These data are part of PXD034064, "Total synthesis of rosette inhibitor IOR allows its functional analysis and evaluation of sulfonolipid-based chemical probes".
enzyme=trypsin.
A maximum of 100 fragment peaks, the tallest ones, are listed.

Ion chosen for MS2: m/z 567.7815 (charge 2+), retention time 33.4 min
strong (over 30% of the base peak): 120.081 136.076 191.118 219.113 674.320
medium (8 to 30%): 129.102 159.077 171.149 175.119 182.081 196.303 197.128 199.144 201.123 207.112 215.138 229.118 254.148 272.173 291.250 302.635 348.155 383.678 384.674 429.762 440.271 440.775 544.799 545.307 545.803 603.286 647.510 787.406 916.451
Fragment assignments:
| m/z | ion |
|---|---|
| 175.119 | y1 +R |
| 603.286 | y5 |
| 674.320 | y6 +A |
| 787.406 | y7 +I |
| 916.451 | y8 +E |
| 219.113 | b2 +FA |
| 348.155 | b3 +E |
| 191.118 | a2 |
| 120.081 | imm. F |
Candidate: FAEIANEQGR (confident, 99%)
Monoisotopic mass: 1133.5465 Da | Error: +1.7 ppm | Backbone bonds with an ion: 5 of 9 | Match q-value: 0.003 | Source protein: Serine/threonine-protein kinase TOR (PTSG_11127, F2US79) | Protein positions: 1714-1723 | Organism: Salpingoeca rosetta | Observed mass: 1133.548 Da | Order not fixed by the main ion series: F1-A2, N6-G9